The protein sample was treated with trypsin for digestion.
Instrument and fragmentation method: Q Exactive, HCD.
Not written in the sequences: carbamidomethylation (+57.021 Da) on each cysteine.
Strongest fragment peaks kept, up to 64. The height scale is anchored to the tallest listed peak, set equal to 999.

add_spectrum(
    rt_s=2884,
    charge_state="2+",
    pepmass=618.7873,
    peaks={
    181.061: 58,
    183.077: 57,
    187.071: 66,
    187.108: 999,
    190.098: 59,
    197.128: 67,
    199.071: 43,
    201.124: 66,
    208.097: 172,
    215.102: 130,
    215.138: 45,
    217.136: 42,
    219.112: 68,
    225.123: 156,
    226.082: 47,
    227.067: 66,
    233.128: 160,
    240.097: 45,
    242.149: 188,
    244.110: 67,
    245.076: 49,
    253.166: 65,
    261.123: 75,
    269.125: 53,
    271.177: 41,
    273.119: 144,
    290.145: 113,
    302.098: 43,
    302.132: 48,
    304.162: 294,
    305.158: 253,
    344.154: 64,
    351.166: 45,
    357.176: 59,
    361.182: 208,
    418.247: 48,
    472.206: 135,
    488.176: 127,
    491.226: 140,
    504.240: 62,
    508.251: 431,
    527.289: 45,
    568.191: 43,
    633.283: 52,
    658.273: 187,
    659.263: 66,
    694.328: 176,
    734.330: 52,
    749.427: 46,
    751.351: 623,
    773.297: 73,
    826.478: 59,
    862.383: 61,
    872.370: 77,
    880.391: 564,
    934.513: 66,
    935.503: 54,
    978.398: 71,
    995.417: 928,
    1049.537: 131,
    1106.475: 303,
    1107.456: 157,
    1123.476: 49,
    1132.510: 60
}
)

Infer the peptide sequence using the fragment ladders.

With m/z 618.7873 and charge 2+, the precursor has a neutral mass of 1235.560 Da.

Starting from water plus a proton (19.018), the y series reads from the C-terminus:
y2 290.145: +271.127 = tentatively D + R, order unknown
y3 361.182: +71.037 = A
y4 508.251: +147.069 = F
y5 694.328: +186.077 = W
y6 751.351: +57.023 = G
y7 880.391: +129.040 = E
y8 995.417: +115.026 = D
y9 1123.476: +128.059 = Q
Subtracting the last y ion from MH+: 113.09 = L/I

We read the b series from the N-terminus, starting from a proton (1.007):
b2 242.149: +241.142 = tentatively L/I + Q, order unknown
b3 357.176: +115.027 = D

What the steps support is LQDEGWFA<271.127>; they leave the rest open. Any L could be I.

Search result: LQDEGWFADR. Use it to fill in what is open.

DR accounts for the 271.127 gap (calc. 271.128).
Whole peptide: calculated 1235.557 Da, measured 1235.560.

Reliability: 0.99
Matched peaks: [(187.071, "int. EG"), (219.112, "int. FA"), (225.123, "b2-NH3"), (227.067, "int. DE-H2O"), (242.149, "b2"), (245.076, "int. DE"), (273.119, "y2-NH3"), (290.145, "y2"), (302.098, "int. DEG"), (344.154, "y3-NH3"), (357.176, "b3"), (361.182, "y3"), (488.176, "int. DEGW"), (491.226, "y4-NH3"), (508.251, "y4"), (694.328, "y5"), (734.330, "y6-NH3"), (751.351, "y6"), (862.383, "y7-H2O"), (880.391, "y7"), (978.398, "y8-NH3"), (995.417, "y8"), (1123.476, "y9")]